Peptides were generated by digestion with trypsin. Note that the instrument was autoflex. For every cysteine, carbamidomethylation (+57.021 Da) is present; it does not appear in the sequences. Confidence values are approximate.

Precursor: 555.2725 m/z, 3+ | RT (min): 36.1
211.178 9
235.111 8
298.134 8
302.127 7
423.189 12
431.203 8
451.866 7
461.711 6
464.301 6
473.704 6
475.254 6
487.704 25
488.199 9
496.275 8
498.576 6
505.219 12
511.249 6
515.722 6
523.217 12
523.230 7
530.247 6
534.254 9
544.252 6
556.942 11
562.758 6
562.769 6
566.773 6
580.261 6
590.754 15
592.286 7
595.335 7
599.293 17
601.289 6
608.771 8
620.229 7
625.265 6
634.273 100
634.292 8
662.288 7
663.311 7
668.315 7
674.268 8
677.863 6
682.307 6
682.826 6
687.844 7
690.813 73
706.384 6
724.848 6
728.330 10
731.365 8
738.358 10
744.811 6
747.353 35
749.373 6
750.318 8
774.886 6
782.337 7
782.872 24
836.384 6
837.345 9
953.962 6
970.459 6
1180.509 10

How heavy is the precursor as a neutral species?
That works out to 1662.796 Da: (m/z − 1.00728) × 3.

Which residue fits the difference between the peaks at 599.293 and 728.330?
Observed difference: 129.037. Matching residue: glutamate (E). Residue mass: 129.043.

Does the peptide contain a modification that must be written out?
Nope.

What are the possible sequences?
VALLSGGGSGHEPAHAGF
Match probability: 99%

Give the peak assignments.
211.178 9 none
235.111 8 none
298.134 8 none
302.127 7 none
423.189 12 none
431.203 8 y4+
451.866 7 none
461.711 6 y9++
464.301 6 none
473.704 6 none
475.254 6 none
487.704 25 none
488.199 9 none
496.275 8 none
498.576 6 y16+++
505.219 12 y10++
511.249 6 none
515.722 6 none
523.217 12 none
523.230 7 none
530.247 6 none
534.254 9 none
544.252 6 none
556.942 11 none
562.758 6 none
562.769 6 none
566.773 6 none
580.261 6 none
590.754 15 y13++
592.286 7 none
595.335 7 none
599.293 17 y6+
601.289 6 none
608.771 8 none
620.229 7 none
625.265 6 y14-H2O++
634.273 100 y14++
634.292 8 none
662.288 7 none
663.311 7 none
668.315 7 none
674.268 8 none
677.863 6 none
682.307 6 none
682.826 6 none
687.844 7 none
690.813 73 y15++
706.384 6 none
724.848 6 none
728.330 10 y7+
731.365 8 none
738.358 10 y16-H2O++
744.811 6 none
747.353 35 y16++
749.373 6 none
750.318 8 none
774.886 6 none
782.337 7 none
782.872 24 y17++
836.384 6 none
837.345 9 none
953.962 6 none
970.459 6 none
1180.509 10 y13+